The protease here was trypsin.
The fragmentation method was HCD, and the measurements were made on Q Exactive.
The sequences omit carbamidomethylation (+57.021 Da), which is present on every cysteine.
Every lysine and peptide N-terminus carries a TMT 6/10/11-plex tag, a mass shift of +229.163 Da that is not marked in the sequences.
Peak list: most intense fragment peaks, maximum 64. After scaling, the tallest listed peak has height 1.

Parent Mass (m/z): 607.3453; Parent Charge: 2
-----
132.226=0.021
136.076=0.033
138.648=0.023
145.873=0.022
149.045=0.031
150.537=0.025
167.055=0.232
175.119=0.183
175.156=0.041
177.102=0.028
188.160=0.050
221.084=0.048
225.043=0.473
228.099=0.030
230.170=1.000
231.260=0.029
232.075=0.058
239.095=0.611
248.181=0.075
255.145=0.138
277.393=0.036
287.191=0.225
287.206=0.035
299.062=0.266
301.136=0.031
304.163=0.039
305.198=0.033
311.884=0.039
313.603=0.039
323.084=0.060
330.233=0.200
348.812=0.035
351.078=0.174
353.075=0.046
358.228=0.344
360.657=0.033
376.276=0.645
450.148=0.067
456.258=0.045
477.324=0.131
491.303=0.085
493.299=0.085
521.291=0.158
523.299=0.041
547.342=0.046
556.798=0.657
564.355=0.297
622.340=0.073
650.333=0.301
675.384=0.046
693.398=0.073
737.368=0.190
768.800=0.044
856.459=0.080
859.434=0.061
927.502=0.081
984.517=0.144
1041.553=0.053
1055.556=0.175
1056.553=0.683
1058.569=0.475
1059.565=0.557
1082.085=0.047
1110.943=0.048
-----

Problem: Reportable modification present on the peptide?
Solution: Modifications to report: none.

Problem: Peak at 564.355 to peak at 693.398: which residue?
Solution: The interval measures 129.043 and matches glutamate (E), residue mass 129.043.

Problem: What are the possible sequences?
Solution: GAYESTK, near certain, 99%

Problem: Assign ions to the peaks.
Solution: 376.276 -> y1, 477.324 -> y2, 564.355 -> y3, 693.398 -> y4, 856.459 -> y5, 927.502 -> y6, 287.191 -> b1, 358.228 -> b2, 521.291 -> b3, 650.333 -> b4, 737.368 -> b5, 675.384 -> y4-18, 330.233 -> a2, 493.299 -> a3, 622.340 -> a4, 136.076 -> imm Y, 230.170 -> tag ion

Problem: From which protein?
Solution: Serine-protein kinase ATM (ATM, Q13315), residues 301 to 307.

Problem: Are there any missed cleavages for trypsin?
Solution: No missed cleavages.